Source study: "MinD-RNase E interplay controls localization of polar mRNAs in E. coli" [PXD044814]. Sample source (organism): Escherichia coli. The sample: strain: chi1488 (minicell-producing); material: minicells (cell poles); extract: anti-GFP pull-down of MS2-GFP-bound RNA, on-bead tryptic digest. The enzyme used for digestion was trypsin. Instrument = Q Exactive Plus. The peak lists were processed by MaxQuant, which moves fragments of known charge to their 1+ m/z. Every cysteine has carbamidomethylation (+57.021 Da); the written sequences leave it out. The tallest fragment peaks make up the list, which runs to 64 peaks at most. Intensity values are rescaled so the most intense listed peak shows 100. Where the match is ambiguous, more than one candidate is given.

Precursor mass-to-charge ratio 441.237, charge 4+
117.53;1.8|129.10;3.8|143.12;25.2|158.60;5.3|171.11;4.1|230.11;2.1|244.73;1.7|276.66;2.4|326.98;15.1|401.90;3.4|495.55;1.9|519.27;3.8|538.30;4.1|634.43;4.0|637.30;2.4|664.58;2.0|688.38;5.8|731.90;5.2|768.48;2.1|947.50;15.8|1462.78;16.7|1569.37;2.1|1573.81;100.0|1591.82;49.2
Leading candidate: AVESGDKKPLRTW[Dioxidation]SR
Chance of being right: 35%
Measured neutral mass: 1760.919 Da
What each peak is: y7+ = 947.50 | y8++ = 538.30 | y9+++ = 401.90 | y11++ = 688.38 | y12+ = 1462.78 | y12++ = 731.90 | y13+ = 1591.82 | b2+ = 171.11 | y13-H2O+ = 1573.81 | a2+ = 143.12